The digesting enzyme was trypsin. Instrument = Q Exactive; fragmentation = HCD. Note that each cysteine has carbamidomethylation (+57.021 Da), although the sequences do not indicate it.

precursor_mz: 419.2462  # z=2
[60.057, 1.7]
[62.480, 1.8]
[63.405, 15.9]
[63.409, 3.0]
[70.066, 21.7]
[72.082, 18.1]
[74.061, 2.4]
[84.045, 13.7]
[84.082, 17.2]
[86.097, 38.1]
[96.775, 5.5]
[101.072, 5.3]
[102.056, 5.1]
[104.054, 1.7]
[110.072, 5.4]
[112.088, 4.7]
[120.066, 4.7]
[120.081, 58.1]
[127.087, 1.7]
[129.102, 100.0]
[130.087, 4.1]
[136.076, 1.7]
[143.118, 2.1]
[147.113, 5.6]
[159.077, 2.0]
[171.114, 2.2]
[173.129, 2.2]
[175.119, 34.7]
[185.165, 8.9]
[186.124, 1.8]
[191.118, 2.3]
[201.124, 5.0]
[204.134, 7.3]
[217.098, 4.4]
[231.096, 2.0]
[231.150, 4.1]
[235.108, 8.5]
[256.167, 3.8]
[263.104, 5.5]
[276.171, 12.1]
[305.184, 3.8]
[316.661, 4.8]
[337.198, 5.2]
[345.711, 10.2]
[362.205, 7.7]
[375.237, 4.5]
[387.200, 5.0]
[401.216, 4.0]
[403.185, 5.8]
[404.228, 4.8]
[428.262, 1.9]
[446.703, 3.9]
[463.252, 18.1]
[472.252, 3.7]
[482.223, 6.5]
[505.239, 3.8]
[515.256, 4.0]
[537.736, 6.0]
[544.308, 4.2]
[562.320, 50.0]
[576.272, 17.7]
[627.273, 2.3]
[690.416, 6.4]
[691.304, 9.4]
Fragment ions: 72.082: Imm-V, 74.061: Imm-T, 84.082: Imm-K-NH3, 120.081: Imm-F, 129.102: y1-H2O, 130.087: y1-NH3, 147.113: y1, 186.124: y2-H2O, 204.134: y2, 276.171: b2, 305.184: y3, 337.198: y7-NH3++, 345.711: y7++, 362.205: y4, 375.237: b3, 463.252: y5, 544.308: y6-H2O, 562.320: y6, 690.416: y7
Top hit: FKVTGTGK
Probability correct: 0.99
Calculated monoisotopic mass: 836.4756 Da | Residues the ladder does not order: none